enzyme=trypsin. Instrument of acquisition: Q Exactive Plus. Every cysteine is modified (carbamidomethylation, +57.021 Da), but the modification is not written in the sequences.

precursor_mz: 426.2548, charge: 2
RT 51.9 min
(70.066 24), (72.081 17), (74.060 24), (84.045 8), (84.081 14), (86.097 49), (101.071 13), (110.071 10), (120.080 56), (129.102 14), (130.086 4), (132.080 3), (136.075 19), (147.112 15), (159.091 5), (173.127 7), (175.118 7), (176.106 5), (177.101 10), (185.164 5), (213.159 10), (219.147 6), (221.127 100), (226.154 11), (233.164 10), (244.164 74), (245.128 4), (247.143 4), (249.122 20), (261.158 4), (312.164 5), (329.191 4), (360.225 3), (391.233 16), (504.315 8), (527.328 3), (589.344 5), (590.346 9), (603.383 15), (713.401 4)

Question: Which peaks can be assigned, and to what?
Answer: 147.112: y1 +K, 244.164: y2 +P, 391.233: y3 +F, 504.315: y4 +L, 603.383: y5 +V, 249.122: b2 +TF, 129.102: y1-H2O, 130.086: y1-NH3, 226.154: y2-H2O, 74.060: a1, 221.127: a2, 185.164: int VL-CO, 213.159: int VL, 219.147: int FV-CO, 233.164: int LF-CO, 245.128: int FP, 247.143: int FV, 261.158: int LF, 360.225: int FVL, 70.066: imm. P, 72.081: imm. V, 84.081: imm. K-NH3, 86.097: imm. L/I, 120.080: imm. F

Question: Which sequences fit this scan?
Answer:
1. TFVLFPK [99%]

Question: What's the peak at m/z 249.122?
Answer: m/z 249.122 is labelled b2, which refers to the first 2 residues (TF), charge 1+.

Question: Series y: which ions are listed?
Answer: y1, y2, y3, y4 and y5.

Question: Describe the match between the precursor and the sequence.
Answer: The error is -0.3 ppm relative to the theoretical m/z of 426.2549.